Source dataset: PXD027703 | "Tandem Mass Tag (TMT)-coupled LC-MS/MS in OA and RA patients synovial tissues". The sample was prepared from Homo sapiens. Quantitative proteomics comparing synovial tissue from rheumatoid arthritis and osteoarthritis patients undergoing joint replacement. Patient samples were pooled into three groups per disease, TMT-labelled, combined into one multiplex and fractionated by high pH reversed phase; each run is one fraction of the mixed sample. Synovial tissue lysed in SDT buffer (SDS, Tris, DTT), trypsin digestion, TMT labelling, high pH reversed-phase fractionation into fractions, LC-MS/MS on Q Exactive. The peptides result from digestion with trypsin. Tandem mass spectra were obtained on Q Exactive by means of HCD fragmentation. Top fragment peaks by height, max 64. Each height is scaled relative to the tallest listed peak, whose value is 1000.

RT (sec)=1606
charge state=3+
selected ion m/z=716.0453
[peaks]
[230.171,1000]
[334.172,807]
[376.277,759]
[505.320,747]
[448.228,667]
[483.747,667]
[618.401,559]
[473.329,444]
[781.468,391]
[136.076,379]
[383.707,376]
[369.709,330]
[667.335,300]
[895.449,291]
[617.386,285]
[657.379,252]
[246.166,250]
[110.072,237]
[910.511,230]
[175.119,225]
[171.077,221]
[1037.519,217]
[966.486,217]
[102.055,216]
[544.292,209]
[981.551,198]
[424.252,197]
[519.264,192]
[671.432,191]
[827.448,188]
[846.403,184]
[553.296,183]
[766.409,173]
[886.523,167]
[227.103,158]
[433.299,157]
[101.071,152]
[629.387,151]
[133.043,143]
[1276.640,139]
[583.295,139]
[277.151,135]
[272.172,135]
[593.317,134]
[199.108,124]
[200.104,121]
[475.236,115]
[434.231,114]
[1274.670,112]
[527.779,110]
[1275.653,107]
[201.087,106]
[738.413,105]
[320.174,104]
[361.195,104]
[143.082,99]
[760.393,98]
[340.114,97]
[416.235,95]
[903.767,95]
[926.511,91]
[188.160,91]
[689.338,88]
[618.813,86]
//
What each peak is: 376.277 (y1 +K[+229.1629]), 505.320 (y2 +E), 618.401 (y3 +I), 781.468 (y4 +Y), 910.511 (y5 +E), 981.551 (y6 +A), 424.252 (b2 +[+229.1629]-GH), 553.296 (b3 +E), 277.151 (b3^2+), 667.335 (b4 +N), 334.172 (b4^2+), 766.409 (b5 +V), 383.707 (b5^2+), 895.449 (b6 +E), 448.228 (b6^2+), 966.486 (b7 +A), 483.747 (b7^2+), 1037.519 (b8 +A), 519.264 (b8^2+), 583.295 (b9^2+ +Q), 618.813 (b10^2+ +A), 475.236 (b7-NH3^2+), 738.413 (a5), 143.082 (internal-AA), 200.104 (internal-AQ), 201.087 (internal-EA), 101.071 (imm Q), 102.055 (imm E), 110.072 (imm H), 136.076 (imm Y), 230.171 (whole tag)
Assignment: [+229.1629]-GHENVEAAQAEYIEK[+229.1629] [very high]
PTMs: a TMT 6/10/11-plex tag on the N-terminus and a TMT 6/10/11-plex tag on K15
Protein: Propionyl-CoA carboxylase beta chain, mitochondrial (PCCB, P05166)
Residues: 475-489
Organism: Homo sapiens
Stretches of unproven order: G1-H2